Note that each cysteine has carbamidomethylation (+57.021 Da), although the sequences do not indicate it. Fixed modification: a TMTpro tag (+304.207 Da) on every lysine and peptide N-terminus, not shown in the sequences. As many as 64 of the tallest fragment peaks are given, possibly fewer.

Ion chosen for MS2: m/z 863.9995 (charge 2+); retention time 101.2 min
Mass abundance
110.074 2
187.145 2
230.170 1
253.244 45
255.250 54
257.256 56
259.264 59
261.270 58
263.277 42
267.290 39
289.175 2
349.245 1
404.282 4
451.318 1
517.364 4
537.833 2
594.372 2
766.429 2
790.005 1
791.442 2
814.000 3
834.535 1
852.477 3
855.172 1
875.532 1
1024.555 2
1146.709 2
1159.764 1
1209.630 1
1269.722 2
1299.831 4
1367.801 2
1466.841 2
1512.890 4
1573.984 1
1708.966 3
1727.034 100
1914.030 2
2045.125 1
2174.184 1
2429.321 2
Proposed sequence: VIWTASDAQK [90%]
Mods: only the fixed ones
Chemical formula: C66[13C]14H129N15[15N]4O22
Explained intensity: 3%
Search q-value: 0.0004
Source protein: Geranylgeranyl transferase type-2 subunit alpha (Rabggta, G3HDD1)
Residues: 320-329
Precursor neutral mass: 1725.984 Da
Peak identities:
ion	m/z
b1	404.282
b2	517.364
y5	852.477
y7	1024.555
y1	451.318
b5	875.532

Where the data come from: Derived from Cricetulus griseus. The sample: run type: fraction series; strain: CHO-K1 GS; material: cells; extract: tryptic peptides, high pH reversed-phase fraction; fraction: fraction 4. Protein cleavage by trypsin. MS used: timsTOF Pro.